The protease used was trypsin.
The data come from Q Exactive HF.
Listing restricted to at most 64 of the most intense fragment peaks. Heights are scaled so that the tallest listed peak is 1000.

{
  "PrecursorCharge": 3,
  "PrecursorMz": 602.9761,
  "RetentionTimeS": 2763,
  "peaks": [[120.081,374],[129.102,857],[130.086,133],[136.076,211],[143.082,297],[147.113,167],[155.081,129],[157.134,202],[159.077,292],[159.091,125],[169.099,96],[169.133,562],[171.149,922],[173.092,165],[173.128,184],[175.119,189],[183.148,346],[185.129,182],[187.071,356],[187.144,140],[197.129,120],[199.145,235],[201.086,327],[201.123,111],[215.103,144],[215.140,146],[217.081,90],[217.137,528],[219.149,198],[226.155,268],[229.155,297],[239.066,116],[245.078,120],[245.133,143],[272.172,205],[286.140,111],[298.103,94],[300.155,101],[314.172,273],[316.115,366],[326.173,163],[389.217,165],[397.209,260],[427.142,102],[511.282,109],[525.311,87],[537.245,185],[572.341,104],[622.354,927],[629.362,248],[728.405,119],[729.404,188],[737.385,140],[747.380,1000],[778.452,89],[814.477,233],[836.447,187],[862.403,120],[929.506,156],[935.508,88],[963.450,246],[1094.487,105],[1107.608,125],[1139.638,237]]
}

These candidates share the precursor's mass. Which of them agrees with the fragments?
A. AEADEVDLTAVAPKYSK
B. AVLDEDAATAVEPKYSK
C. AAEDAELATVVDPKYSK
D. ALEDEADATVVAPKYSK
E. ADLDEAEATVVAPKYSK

Pick C, AAEDAELATVVDPKYSK.

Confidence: 99%
Matched peaks: y1-H2O 129.10; y1-NH3 130.09; imm. Y 136.08; b2 143.08; y1 147.11; y3 397.21; y4 525.31; y5 622.35; y6 737.39; y7 836.45; y8 935.51; y10 1107.61
Likely co-fragmented peptide: VVDALGNPIDGKGPINTK, charge 3, m/z 603.34; its peaks: b2 199.15; b3 314.17; y5 572.34; y6 629.36; y8 814.48; y9 929.51; y11 1139.64